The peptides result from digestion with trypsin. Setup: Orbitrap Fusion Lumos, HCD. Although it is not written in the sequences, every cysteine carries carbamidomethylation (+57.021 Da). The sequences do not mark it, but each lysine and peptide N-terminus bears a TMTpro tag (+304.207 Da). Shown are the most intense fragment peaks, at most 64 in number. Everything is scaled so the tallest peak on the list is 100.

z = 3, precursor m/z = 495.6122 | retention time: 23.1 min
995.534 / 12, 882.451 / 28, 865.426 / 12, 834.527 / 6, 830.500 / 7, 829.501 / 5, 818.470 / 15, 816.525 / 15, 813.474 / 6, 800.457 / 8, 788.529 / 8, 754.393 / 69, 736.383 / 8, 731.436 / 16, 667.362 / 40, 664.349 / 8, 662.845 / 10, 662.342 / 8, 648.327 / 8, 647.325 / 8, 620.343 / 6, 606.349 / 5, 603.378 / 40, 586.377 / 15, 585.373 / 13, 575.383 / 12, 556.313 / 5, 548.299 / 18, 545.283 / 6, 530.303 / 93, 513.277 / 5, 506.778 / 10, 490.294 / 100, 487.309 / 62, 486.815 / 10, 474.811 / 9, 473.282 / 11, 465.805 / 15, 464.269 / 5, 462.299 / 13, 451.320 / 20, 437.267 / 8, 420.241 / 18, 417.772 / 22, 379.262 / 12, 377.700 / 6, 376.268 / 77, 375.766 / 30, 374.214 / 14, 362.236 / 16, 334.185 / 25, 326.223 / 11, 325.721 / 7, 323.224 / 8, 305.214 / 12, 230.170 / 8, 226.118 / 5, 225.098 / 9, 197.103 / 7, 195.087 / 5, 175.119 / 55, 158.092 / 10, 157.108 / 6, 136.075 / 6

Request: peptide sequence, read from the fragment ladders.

The precursor's neutral mass is 1483.815 Da, given m/z 495.6122 and charge 3+.

Here is the y series, read from the C-terminus and starting from water plus a proton (19.018):
y1 175.119: +156.101 = R
y3 374.214: +199.095 = possibly A + Q
y4 473.282: +99.068 = V
y5 530.303: +57.021 = G
y6 667.362: +137.059 = H
y7 754.393: +87.031 = S
y8 882.451: +128.058 = Q
y9 995.534: +113.083 = L/I
From the last y ion to the intact peptide (MH+): 489.29 = possibly A + N, or G + Q, after taking off the terminal +304.21

From a start of one proton (1.007), the b ions read from the N-terminal end:
b1 362.236: +361.229 = G with the terminal +304.21
b2 490.294: +128.058 = Q
b3 603.378: +113.084 = L/I
b4 731.436: +128.058 = Q
b5 818.470: +87.034 = S

From these steps alone: GQLQSHGV[199.095]R. I and L are not distinguished.

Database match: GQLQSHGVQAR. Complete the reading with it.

199.095 = QA (calculated 199.096)
Calculated mass 1483.818 Da; observed 1483.815 Da.

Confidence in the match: 99%
Peak labels: y1-H2O 157.108; y1-NH3 158.092; y1 175.119; HG internal 195.087; SH-CO internal 197.103; SH internal 225.098; whole tag 305.214; y6^2+ 334.185; b1 362.236; y3 374.214; y7^2+ 377.700; a2 462.299; y4 473.282; b2 490.294; b7^2+ 506.778; y5-NH3 513.277; y5 530.303; b8^2+ 556.313; a3 575.383; b3 603.378; b9^2+ 620.343; y6 667.362; b4 731.436; y7-H2O 736.383; y7 754.393; b5-H2O 800.457; b5 818.470; y8-NH3 865.426; y8 882.451; y9 995.534